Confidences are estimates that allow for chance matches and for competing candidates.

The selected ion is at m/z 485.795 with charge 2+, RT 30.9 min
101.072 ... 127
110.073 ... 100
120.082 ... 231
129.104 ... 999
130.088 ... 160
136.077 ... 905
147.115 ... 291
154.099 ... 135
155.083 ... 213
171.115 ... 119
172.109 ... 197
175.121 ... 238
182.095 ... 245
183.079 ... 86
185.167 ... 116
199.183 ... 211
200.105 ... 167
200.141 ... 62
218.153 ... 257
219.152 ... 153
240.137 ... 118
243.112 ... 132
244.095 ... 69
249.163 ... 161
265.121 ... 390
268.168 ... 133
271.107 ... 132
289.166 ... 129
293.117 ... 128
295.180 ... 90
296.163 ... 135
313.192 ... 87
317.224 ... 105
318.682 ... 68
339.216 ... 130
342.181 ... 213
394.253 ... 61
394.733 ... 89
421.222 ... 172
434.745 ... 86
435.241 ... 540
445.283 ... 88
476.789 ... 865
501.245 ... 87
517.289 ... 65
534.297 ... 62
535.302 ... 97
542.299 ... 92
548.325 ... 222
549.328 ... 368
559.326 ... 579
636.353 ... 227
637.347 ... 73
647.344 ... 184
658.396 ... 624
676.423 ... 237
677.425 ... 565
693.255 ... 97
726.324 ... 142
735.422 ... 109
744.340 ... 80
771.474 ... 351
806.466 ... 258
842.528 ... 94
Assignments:
147.115,y1 +K
218.153,y2 +A
317.224,y3 +V
445.283,y4 +Q
559.326,y5 +N
658.396,y6 +V
771.474,y7 +I
842.528,y8 +A
200.105,b2 +QA
313.192,b3 +I
129.104,y1-H2O
130.088,y1-NH3
200.141,y2-H2O
542.299,y5-NH3
182.095,b2-H2O
183.079,b2-NH3
295.180,b3-H2O
296.163,b3-NH3
394.253,b4-H2O
636.353,b6-H2O
735.422,b7-H2O
806.466,b8-H2O
101.072,a1
172.109,a2
476.789,prec-H2O^2+
342.181,int(VNQ)
Ranked matches:
  QAIVNQVAK, probability 0.99
Mods: none
Calculated mass: 969.5607 Da
Share of listed intensity explained: 48%
Cleavages seen: 8 of 8
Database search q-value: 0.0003
Observed mass: 969.575 Da
Residues the ladder does not order: none

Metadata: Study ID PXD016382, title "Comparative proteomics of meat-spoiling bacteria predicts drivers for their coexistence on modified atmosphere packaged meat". Conditions of this sample: material: bacterial cells; medium: meat simulation medium; time: exponential growth phase. For digestion, trypsin was used. MS instrument: Q Exactive HF-X | fragmentation: HCD.